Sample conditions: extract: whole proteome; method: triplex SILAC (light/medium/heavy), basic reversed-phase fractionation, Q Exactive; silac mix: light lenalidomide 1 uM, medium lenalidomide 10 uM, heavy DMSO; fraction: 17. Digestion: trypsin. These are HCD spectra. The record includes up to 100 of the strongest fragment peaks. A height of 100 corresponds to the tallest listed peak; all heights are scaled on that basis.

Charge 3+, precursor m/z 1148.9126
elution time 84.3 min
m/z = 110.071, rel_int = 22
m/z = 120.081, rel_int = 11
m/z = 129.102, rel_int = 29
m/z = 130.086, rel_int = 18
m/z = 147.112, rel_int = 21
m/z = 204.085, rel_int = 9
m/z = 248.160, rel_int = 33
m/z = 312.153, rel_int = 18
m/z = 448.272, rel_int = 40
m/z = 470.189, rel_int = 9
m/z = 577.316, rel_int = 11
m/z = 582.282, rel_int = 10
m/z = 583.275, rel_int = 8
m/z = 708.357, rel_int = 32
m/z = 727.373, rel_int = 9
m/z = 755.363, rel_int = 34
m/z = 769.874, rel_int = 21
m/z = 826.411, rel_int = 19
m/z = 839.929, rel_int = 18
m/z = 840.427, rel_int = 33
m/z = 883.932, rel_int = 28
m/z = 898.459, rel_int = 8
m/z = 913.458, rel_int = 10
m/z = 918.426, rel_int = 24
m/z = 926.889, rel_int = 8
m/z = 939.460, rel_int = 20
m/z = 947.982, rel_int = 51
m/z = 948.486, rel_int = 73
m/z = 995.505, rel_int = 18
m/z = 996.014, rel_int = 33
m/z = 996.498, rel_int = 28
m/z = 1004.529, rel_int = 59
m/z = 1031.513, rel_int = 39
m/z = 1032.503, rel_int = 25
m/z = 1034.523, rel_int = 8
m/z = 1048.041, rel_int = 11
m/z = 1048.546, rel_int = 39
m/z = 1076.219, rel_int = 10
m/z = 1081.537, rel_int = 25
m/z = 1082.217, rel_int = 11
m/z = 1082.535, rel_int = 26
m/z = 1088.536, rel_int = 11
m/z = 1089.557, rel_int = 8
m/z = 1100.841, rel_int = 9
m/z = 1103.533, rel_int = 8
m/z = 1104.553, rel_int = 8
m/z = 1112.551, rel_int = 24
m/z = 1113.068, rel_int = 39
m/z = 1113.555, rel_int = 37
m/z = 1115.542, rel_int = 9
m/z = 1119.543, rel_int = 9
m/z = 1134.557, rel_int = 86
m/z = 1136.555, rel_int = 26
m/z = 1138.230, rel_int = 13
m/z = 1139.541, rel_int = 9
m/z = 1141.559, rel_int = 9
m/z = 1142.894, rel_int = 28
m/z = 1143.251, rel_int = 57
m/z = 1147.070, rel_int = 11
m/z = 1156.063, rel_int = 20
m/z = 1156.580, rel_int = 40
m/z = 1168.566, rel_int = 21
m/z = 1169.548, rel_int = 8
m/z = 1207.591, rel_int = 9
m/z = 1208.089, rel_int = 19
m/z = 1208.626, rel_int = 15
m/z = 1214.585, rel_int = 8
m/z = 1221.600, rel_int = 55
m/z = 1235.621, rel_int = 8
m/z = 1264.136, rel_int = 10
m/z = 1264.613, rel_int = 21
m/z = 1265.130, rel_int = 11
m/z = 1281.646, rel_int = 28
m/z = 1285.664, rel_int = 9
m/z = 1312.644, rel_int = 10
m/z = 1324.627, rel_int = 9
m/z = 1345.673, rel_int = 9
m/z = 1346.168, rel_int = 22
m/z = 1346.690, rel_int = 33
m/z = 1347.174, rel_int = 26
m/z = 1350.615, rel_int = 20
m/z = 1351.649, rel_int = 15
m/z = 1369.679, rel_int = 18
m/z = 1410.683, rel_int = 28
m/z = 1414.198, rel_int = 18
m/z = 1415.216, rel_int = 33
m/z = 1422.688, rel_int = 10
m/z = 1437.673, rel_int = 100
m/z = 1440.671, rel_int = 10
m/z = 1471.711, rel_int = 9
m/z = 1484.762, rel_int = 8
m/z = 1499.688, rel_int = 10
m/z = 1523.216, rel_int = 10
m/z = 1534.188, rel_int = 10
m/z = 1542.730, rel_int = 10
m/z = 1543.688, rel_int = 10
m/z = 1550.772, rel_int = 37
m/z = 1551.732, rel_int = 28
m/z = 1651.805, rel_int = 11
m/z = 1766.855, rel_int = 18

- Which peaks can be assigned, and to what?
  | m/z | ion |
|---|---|
| 110.07 | immonium H |
| 129.10 | y1-H2O+ |
| 130.09 | y1-NH3+ |
| 147.11 | y1+ |
| 248.16 | y2+ |
| 448.27 | y4+ |
| 577.32 | y5+ |
| 708.36 | y6+ |
| 727.37 | a7+ |
| 755.36 | b7+ |
| 769.87 | b13++ |
| 826.41 | b14++ |
| 839.93 | y15++ |
| 840.43 | y15++ M+1 |
| 883.93 | b15++ |
| 918.43 | b8+ |
| 939.46 | b16-NH3++ |
| 947.98 | b16++ |
| 948.49 | b16++ M+1 |
| 995.51 | b17-H2O++ |
| 996.01 | b17-NH3++ |
| 1004.53 | b17++ |
| 1031.51 | b9+ |
| 1048.04 | b18++ |
| 1081.54 | y28+++ |
| 1082.54 | y19++ |
| 1103.53 | b19-H2O++ |
| 1112.55 | b19++ |
| 1134.56 | y10+ |
| 1142.89 | precursor-H2O+++ |
| 1143.25 | precursor-NH3+++ |
| 1147.07 | b20-H2O++ |
| 1156.06 | b20++ |
| 1168.57 | b10+ |
| 1207.59 | y21++ |
| 1208.09 | y21++ M+1 |
| 1221.60 | y11+ |
| 1264.14 | y22++ |
| 1264.61 | b11-NH3+ |
| 1281.65 | b11+ |
| 1312.64 | b23++ |
| 1345.67 | y23++ |
| 1346.17 | y23++ M+1 |
| 1350.62 | y12+ |
| 1410.68 | b12+ |
| 1414.20 | y24++ |
| 1437.67 | y13+ |
| 1542.73 | b27++ |
| 1550.77 | y14+ |
| 1651.81 | b14+ |
| 1766.86 | b15+ |

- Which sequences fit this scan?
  {"TTSNTLHYIHIEQLDKISESPSEIMESLTK": "99%"}